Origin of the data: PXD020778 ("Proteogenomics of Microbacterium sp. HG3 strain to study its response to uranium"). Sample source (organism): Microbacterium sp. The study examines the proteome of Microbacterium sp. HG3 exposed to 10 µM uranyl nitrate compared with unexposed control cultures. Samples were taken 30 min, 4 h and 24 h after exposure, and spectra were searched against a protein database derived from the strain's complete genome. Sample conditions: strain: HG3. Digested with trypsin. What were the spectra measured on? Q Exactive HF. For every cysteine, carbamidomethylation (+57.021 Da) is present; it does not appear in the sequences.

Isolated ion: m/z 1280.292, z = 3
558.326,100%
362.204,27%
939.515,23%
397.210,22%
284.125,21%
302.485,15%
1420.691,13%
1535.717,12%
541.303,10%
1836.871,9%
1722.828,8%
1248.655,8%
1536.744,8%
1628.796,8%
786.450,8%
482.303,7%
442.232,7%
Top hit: IPADLPDHIQHYIDGAFVDSVDGDTFDVLDPVTNK
Certainty: highly likely, 90%
Other possibilities: none close
Molecular formula: C172H256N42O58
Calculated mass: 3837.8374 Da
Bond coverage: 9 of 34
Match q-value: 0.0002
Precursor neutral mass: 3837.854 Da
Residues whose order the peaks leave open: I1-D4, L5-D14, G15-V18, D19-V21, G23-D24, T25-V28, L29-D30, P31-V32, T33-K35
Explained peaks:
558.326,100% "y5"
362.204,27% "y3"
939.515,23% "unknown"
397.210,22% "b4"
284.125,21% "internal PAD"
302.485,15% "unknown"
1420.691,13% "y13"
1535.717,12% "y14"
541.303,10% "y5-NH3"
1836.871,9% "y17"
1722.828,8% "unknown"
1248.655,8% "y11"
1536.744,8% "unknown"
1628.796,8% "b14"
786.450,8% "y7"
482.303,7% "unknown"
442.232,7% "unknown"